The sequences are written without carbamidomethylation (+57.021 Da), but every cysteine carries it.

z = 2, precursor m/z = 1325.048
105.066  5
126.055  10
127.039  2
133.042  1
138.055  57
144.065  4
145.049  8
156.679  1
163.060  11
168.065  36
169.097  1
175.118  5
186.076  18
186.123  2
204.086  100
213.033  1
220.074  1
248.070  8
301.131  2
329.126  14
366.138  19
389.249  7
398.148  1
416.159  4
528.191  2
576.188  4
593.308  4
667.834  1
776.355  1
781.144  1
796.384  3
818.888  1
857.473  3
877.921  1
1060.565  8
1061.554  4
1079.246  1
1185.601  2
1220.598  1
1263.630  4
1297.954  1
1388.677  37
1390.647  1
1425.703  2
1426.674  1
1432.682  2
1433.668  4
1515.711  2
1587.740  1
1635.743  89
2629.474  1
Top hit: no confident match

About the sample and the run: organism=Homo sapiens. Affinity-based chemoproteomics was used to find protein targets of the G9a/GLP inhibitor UNC0638 and its inactive control UNC0737. A biotinylated UNC0638 analogue on streptavidin beads enriched binders from MCF7 or PBMC lysates pre-incubated with DMSO, UNC0638 or UNC0737 as competitors. Conditions of this sample: strain: peripheral blood mononuclear cells; material: whole cell lysate; extract: affinity pull-down on immobilised UNC0965 (biotinylated UNC0638). The protease used was trypsin. Data acquired on Q Exactive. The peak lists were processed by MaxQuant, which moves fragments of known charge to their 1+ m/z.